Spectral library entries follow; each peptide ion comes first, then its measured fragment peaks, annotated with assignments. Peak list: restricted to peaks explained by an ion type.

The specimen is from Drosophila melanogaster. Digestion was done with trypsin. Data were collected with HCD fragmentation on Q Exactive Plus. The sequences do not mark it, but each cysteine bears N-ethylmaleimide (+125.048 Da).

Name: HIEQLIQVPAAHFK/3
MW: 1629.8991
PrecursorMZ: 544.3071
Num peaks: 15
120.081 174 F immonium
129.103 201 y1-H2O
251.151 168 b2
335.687 316 y6²⁺
367.715 146 b6²⁺
377.194 130 int. PAAH
431.240 97 y3
508.251 324 b4
524.262 147 int. PAAHF
621.336 701 b5
670.367 999 y6
734.419 352 b6
769.434 140 y7
862.479 247 b7
880.473 81 y8-NH3
Confidence: 99%